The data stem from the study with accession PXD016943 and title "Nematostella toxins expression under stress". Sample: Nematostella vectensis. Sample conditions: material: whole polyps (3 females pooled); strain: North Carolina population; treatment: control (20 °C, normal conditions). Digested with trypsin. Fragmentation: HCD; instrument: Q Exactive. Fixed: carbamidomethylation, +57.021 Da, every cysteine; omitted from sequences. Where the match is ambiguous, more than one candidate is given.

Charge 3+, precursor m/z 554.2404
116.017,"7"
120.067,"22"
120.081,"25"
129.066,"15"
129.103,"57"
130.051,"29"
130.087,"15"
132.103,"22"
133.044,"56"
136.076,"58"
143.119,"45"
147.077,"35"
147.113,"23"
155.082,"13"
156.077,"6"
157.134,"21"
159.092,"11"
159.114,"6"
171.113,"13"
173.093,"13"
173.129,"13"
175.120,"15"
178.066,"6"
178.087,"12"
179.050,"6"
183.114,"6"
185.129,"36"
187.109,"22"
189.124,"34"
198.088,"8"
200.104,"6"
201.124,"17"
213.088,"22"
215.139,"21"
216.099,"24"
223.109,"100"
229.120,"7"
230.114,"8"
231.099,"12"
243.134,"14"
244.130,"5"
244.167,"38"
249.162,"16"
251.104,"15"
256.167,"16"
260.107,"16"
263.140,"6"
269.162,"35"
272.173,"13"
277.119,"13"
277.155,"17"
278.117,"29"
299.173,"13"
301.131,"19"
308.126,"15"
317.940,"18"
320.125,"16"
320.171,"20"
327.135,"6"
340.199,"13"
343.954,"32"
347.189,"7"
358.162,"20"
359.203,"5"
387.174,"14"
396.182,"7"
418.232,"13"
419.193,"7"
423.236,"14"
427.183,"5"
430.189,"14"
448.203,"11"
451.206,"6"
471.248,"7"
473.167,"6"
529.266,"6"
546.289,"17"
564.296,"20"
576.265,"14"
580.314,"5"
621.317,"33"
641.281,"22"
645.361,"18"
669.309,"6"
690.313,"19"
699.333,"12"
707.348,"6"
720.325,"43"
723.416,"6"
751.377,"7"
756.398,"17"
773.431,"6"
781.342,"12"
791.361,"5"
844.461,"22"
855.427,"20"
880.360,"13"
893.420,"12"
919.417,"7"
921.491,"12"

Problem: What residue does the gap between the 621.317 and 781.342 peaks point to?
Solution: gap=160.025; residue=cysteine (C) with carbamidomethylation; residue mass=160.031

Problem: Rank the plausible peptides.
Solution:
- RYPFGCCPDMETK (confidence 99%)

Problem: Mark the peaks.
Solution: y1 +K 147.113 | y6 720.325 | y7 +C 880.360 | b2 +RY 320.171 | b4 +PF 564.296 | b5 +G 621.317 | b6 +C 781.342 | y1-H2O 129.103 | y1-NH3 130.087 | b4-H2O 546.289 | imm(F) 120.081 | imm(C(cam)) 133.044 | imm(Y) 136.076
Probably co-isolated: IEDLSQQAQVQAAEK (3+), giving b2 243.134 | b3 358.162 | y4 418.232 | b4 471.248 | y6 645.361